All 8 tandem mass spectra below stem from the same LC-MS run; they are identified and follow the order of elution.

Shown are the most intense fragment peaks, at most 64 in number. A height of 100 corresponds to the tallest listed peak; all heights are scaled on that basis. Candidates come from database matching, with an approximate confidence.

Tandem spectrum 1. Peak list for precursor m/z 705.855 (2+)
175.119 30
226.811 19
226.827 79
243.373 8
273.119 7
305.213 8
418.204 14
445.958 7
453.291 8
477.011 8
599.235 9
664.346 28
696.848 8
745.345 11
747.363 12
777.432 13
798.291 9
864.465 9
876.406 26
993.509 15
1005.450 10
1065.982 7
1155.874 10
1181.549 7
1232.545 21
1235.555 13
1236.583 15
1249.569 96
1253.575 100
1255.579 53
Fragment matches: 175.12 (y1); 273.12 (y2-NH3); 305.21 (intact tag); 418.20 (y3); 664.35 (b3); 696.85 (precursor-H2O^2); 747.36 (y6); 777.43 (b4); 864.47 (b5); 876.41 (y7); 993.51 (b6); 1005.45 (y8); 1236.58 (b8)
Peptide call: (tmtpro)-TEELSEQDR
Confidence: 99%
Could also be: -

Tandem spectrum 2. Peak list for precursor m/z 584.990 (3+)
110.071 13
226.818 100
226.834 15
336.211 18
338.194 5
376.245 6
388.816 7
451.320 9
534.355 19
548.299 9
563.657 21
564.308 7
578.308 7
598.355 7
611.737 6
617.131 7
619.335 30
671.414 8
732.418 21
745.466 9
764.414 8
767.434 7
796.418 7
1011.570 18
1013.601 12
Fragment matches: 110.07 (immonium H); 451.32 (y1); 534.36 (y2-CH4SO); 548.30 (b2); 563.66 (precursor-CH4SO^3); 578.31 (b8^2); 598.36 (y2); 619.34 (b3); 671.41 (y3-CH4SO); 732.42 (b4)
Peptide call: (tmtpro)-NEALQASHM(ox)K(tmtpro)
Confidence: 99%
Could also be: -

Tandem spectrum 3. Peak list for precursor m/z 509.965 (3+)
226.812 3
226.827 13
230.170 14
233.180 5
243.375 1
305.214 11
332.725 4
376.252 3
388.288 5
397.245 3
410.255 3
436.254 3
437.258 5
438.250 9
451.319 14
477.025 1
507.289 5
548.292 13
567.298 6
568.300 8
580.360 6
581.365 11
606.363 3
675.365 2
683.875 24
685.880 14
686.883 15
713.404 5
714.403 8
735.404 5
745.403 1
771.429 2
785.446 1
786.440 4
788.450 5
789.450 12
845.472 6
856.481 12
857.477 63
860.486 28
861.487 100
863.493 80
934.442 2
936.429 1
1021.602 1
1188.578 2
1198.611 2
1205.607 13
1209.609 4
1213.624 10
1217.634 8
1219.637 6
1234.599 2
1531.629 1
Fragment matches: 305.21 (intact tag); 332.73 (y3^2); 376.25 (b1); 397.25 (y4^2); 451.32 (y1); 507.29 (b2); 568.30 (y7-NH3^2); 606.36 (b3); 735.40 (b4); 1021.60 (y6)
Peptide call: (tmtpro)-AMVEEGRK(tmtpro)
Confidence: 90%
Could also be: -

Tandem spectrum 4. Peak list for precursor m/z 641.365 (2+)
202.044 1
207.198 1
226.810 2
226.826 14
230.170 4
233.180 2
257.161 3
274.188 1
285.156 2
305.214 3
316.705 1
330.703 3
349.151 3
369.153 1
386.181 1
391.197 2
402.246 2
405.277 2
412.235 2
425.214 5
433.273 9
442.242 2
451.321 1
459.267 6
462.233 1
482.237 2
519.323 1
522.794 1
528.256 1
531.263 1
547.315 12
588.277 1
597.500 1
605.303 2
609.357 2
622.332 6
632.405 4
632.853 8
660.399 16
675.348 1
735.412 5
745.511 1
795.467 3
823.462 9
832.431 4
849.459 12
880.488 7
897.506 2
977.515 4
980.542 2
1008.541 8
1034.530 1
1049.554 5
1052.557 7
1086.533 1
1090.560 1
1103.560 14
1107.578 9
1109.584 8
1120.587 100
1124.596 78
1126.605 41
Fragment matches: 257.16 (y2-NH3); 274.19 (y2); 285.16 (int. GQV); 305.21 (intact tag); 349.15 (int. YGQ); 391.20 (int. NLY); 402.25 (y3); 405.28 (a1); 433.27 (b1); 442.24 (y4-NH3); 459.27 (y4); 462.23 (int. LYGQ); 519.32 (a2); 547.32 (b2); 605.30 (y5-NH3); 622.33 (y5); 632.41 (a3); 632.85 (precursor-NH3^2); 660.40 (b3); 735.41 (y6); 795.47 (a4); 823.46 (b4); 832.43 (y7-NH3); 849.46 (y7); 880.49 (b5); 1008.54 (b6)
Peptide call: (tmtpro)-QNLYGQVR
Confidence: 99%
Could also be: -

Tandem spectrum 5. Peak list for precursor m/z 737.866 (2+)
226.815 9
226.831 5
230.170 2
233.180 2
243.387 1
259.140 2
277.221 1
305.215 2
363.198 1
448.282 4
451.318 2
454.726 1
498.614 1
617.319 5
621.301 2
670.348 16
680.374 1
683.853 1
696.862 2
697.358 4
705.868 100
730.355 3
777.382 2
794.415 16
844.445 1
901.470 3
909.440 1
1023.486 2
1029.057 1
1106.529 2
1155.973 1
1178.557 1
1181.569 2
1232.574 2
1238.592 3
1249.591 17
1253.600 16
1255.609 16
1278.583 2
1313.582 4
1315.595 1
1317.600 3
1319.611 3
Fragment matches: 259.14 (y2-NH3); 305.22 (intact tag); 363.20 (y3); 617.32 (b3-CH4SO); 680.37 (y6); 705.87 (precursor-CH4SO^2); 777.38 (y7-NH3); 794.42 (y7); 844.45 (b5-CH4SO); 901.47 (b6-CH4SO); 909.44 (y8); 1023.49 (y9); 1181.57 (b8-H2O)
Peptide call: (tmtpro)-M(ox)NDNLGFSTR
Confidence: 90%
Could also be: -

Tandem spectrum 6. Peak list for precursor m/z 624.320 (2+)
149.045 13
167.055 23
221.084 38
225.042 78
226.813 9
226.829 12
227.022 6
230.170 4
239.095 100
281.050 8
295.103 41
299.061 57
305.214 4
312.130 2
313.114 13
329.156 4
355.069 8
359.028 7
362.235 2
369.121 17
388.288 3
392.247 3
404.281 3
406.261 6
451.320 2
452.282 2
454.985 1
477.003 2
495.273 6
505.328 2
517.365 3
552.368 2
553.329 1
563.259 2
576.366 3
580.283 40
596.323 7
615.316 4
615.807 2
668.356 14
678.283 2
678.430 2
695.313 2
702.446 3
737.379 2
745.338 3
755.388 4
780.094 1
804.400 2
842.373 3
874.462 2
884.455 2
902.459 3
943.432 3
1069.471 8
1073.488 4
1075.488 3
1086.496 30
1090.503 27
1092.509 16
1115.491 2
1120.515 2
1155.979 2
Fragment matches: 305.21 (intact tag); 329.16 (y3-NH3); 406.26 (b1); 553.33 (b2); 563.26 (y5-NH3); 580.28 (y5); 615.32 (precursor-H2O^2); 615.81 (precursor-NH3^2); 668.36 (b3); 678.28 (y6-NH3); 695.31 (y6); 737.38 (b4-H2O); 755.39 (b4); 842.37 (y7); 874.46 (a5); 884.46 (b5-H2O); 902.46 (b5)
Peptide call: (tmtpro)-TFDSFNGR
Confidence: 90%
Could also be: -

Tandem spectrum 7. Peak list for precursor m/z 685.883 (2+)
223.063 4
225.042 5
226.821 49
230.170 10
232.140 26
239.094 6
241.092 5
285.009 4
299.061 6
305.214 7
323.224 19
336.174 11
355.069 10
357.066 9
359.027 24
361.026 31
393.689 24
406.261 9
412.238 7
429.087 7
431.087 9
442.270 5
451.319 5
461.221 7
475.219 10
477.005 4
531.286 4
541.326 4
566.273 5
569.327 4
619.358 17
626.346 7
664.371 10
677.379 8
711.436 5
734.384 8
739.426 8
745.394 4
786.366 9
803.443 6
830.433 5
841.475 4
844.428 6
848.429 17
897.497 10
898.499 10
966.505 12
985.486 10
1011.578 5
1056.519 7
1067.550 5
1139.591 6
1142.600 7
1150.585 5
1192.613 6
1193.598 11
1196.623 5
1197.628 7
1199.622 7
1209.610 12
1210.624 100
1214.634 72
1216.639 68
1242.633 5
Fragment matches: 232.14 (y2); 305.21 (intact tag); 406.26 (b1); 531.29 (y5); 541.33 (a2); 569.33 (b2); 626.35 (b3); 711.44 (a4); 739.43 (b4); 897.50 (b6); 898.50 (b6 13C)
Peptide call: (tmtpro)-TYGLTGIEGR
Confidence: 90%
Could also be: -

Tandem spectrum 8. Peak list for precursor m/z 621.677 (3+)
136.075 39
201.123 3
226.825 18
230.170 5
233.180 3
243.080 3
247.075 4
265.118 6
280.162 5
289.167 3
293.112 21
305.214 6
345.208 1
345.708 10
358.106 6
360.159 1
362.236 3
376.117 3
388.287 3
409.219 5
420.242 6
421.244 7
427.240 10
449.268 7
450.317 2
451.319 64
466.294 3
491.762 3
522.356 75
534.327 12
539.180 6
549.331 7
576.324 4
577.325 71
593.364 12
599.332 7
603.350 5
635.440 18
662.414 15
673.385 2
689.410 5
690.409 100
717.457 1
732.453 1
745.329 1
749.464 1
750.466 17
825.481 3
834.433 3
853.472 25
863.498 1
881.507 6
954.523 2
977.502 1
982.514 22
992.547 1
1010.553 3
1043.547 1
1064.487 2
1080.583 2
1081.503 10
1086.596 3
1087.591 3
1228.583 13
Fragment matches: 136.08 (immonium Y); 247.08 (int. MD); 265.12 (int. YE-CO); 293.11 (int. YE); 305.21 (intact tag); 358.11 (int. EMD-H2O); 360.16 (int. MDL); 362.24 (b1); 376.12 (int. EMD); 449.27 (b2); 451.32 (y1); 522.36 (y2); 539.18 (int. YEMD); 549.33 (a3); 577.33 (b3); 635.44 (y3); 662.41 (a4); 673.39 (b4-NH3); 690.41 (b4); 732.45 (y4-H2O); 750.47 (y4); 825.48 (a5); 853.47 (b5); 863.50 (y5-H2O); 881.51 (y5); 954.52 (a6); 982.51 (b6); 992.55 (y6-H2O); 1010.55 (y6); 1228.58 (b8)
Peptide call: (tmtpro)-GSQIYEMDLAK(tmtpro)
Confidence: 99%
Could also be: -

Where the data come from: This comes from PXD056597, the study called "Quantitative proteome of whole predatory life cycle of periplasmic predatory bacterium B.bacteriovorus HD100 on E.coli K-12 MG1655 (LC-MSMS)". Source species: Bdellovibrio bacteriovorus HD100. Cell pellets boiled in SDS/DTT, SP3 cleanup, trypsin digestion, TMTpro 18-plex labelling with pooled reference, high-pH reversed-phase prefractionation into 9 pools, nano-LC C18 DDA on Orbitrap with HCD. Experimental condition: strain: HD100 and K-12 MG1655; material: cell pellet; genotype: wild type; medium: Ca/HEPES buffer. For digestion, trypsin was used. Measurements were performed with Orbitrap Fusion Lumos as the instrument.